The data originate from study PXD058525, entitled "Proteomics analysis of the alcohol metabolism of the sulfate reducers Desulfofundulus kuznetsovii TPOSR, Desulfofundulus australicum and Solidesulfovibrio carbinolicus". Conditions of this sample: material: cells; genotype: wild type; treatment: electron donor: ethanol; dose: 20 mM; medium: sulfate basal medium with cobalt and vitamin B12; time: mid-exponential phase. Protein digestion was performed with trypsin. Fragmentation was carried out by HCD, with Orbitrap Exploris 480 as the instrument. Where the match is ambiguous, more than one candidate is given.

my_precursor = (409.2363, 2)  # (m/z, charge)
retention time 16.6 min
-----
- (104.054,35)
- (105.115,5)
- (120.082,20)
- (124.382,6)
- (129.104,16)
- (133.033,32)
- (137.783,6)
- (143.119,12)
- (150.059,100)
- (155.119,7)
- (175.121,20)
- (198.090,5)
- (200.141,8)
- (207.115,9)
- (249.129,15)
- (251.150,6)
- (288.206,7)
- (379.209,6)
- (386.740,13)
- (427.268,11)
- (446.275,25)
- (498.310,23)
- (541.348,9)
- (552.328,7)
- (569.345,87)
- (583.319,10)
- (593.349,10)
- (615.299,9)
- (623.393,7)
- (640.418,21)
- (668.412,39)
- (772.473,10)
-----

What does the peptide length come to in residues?
Number of residues: 8.

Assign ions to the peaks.
mz,ion
104.054,imm(M)
150.059,y1+
249.129,y2+
427.268,b4+
498.310,b5+
541.348,a6+
569.345,b6+
640.418,a7+
668.412,b7+

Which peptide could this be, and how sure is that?
KGQLAAVM
Match confidence: high

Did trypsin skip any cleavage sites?
Missed sites: 1, after K1.